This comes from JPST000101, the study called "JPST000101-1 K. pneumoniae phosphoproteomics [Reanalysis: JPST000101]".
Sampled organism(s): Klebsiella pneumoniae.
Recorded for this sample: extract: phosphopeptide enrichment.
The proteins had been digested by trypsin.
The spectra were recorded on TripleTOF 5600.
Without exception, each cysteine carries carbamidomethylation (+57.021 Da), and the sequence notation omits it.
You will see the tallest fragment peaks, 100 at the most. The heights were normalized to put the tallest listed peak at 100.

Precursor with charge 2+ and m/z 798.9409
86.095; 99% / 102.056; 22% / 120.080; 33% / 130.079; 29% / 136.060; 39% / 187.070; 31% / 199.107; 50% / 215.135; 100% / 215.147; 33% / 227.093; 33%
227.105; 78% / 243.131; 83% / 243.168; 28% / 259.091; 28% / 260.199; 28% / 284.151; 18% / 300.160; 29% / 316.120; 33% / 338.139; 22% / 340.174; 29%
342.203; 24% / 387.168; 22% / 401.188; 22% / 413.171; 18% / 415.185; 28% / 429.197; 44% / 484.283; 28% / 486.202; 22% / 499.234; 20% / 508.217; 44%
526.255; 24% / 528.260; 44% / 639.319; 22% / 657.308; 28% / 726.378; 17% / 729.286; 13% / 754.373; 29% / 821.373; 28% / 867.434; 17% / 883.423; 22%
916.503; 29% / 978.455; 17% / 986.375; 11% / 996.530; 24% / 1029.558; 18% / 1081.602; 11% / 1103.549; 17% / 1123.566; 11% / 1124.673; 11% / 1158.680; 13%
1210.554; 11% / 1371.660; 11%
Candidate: IEVPEIGEEVLEIK [fairly confident]
Chemical formula: C72H121N15O25
Monoisotopic mass: 1595.8658 Da
Intensity explained: 33%
Backbone bonds with an ion: 5 of 13
Order not shown by the fragments: I1-E2, P4-I6, G7-E8, E9-E12, I13-K14
Annotated peaks: a2+ at 215.135 | immonium L/I at 86.095 | b2+ at 243.131 | internal EIGE at 429.197 | y8+ at 916.503 | y2+ at 260.199 | internal GEEV at 415.185 | y2-NH3+ at 243.168 | b3+ at 342.203 | immonium E at 102.056 | b8+ at 867.434